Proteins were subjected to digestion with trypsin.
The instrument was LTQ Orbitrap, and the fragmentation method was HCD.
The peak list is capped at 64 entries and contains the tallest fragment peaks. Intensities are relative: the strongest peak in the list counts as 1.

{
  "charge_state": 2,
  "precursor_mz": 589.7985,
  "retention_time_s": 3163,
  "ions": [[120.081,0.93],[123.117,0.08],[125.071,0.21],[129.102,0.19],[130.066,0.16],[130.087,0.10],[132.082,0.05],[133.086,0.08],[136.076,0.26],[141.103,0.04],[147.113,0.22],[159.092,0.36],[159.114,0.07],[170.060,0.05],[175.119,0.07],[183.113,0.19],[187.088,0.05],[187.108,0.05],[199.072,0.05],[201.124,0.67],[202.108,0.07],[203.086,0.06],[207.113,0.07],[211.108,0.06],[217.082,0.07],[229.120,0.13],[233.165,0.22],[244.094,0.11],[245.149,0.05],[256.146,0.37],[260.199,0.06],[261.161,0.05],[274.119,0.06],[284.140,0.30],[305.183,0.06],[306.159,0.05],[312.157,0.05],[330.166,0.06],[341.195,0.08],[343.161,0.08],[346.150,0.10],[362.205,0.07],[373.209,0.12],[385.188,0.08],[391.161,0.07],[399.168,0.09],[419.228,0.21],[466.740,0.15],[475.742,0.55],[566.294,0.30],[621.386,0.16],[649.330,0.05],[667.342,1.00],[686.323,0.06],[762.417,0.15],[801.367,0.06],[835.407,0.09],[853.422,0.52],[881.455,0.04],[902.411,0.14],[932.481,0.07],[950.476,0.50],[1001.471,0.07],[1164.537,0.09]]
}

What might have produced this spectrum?
1. EVPWTFGGGTK (0.99)

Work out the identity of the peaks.
* 147.113 = y1
* 305.183 = y3
* 362.205 = y4
* 419.228 = y5
* 566.294 = y6
* 667.342 = y7
* 853.422 = y8
* 950.476 = y9
* 475.742 = y9^2
* 229.120 = b2
* 129.102 = y1-18
* 130.087 = y1-17
* 649.330 = y7-18
* 835.407 = y8-18
* 466.740 = y9-18^2
* 211.108 = b2-18
* 201.124 = a2
* 256.146 = int(PW-28)
* 284.140 = int(PW)
* 385.188 = int(PWT)
* 120.081 = F immonium
* 159.092 = W immonium

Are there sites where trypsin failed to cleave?
No missed cleavages.